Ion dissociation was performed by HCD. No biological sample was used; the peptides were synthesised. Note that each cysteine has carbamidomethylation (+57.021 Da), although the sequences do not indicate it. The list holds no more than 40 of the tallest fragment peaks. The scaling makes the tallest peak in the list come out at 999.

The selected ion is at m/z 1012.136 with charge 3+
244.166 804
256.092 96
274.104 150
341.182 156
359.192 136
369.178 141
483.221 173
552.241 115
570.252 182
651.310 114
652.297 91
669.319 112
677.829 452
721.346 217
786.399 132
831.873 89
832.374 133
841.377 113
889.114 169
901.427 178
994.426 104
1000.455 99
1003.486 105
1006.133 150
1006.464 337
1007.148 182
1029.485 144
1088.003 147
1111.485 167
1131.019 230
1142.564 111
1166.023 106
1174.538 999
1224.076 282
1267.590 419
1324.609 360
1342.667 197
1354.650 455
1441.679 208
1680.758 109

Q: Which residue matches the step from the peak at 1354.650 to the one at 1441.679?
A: Taking the difference yields 87.029, in agreement with serine (S), residue mass 87.032.

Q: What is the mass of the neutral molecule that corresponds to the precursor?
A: From (m/z − 1.00728) × 3 we get 3033.386 Da.

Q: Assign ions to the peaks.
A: 1174.538 y21++, 244.166 y2, 1354.650 y12, 677.829 y12++, 1267.590 y23++, 1324.609 y24++, 1006.464 precursor-NH3+++, 1224.076 y22++, 1131.019 y20++, 721.346 y13++, 1441.679 y13, 570.252 b6-H2O, 901.427 y8, 483.221 b5-H2O, 341.182 y3-H2O, 274.104 b3, 1006.133 precursor-H2O+++, 1029.485 y9, 369.178 b4-H2O, 359.192 y3, 832.374 b16-H2O++ isotope, 786.399 y7, 669.319 b7-H2O, 1142.564 y10, 1680.758 b16, 1166.023 y21-NH3++, 256.092 b3-H2O, 831.873 b16-H2O++

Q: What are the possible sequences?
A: EGSLNSVSSCTDRSLSPDLQDALQDDPK
Reliability: almost certain, 99%

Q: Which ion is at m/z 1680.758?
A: You are looking at b16 at m/z 1680.758, which corresponds to the first 16 residues (EGSLNSVSSCTDRSLS), charge 1+.

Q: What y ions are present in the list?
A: y2, y3, y7, y8, y9, y10, y12, y13, y20, y21, y22, y23 and y24.